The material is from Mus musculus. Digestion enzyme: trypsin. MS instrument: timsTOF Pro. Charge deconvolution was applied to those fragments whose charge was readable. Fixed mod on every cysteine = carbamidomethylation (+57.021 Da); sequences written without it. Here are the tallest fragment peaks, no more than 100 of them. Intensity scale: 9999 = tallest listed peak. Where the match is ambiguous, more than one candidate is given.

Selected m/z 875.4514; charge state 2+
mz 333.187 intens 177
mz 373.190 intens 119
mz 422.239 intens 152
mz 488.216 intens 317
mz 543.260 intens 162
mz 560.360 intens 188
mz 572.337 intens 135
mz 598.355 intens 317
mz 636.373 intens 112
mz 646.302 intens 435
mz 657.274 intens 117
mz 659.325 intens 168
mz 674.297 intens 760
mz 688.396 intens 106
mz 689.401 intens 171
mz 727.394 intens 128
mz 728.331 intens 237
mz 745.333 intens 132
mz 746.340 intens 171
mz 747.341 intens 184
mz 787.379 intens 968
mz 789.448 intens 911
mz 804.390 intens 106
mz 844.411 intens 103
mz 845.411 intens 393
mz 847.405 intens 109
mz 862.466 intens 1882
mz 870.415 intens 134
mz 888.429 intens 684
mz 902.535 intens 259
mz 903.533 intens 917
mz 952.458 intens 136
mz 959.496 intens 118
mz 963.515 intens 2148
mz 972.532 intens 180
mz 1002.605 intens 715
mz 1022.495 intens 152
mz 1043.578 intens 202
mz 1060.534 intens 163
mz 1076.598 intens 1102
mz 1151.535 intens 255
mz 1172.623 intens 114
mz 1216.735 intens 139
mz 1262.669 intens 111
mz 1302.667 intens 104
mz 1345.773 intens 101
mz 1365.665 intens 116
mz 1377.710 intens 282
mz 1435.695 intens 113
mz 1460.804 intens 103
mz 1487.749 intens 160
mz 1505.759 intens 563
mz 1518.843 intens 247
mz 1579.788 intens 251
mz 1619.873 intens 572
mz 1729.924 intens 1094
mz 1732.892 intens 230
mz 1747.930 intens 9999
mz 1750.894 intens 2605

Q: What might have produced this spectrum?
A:
1. MLQDWITPEK(+86.04)FQK (confidence 0.90)

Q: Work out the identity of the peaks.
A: 373.190 -> b3, 422.239 -> y3, 488.216 -> b4, 543.260 -> int(LQDW), 636.373 -> y4, 646.302 -> a5, 657.274 -> b5-NH3, 674.297 -> b5, 787.379 -> b6, 862.466 -> y6, 870.415 -> b7-H2O, 888.429 -> b7, 963.515 -> y7, 1076.598 -> y8, 1262.669 -> y9, 1377.710 -> y10, 1487.749 -> y11-H2O, 1505.759 -> y11

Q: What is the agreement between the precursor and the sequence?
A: The expected m/z is 875.4476, making the error +4.3 ppm.

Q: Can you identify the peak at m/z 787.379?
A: The ion at m/z 787.379 is b6, corresponding to the first 6 residues (MLQDWI), charge 1+.

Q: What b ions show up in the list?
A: b3, b4, b5, b6 and b7.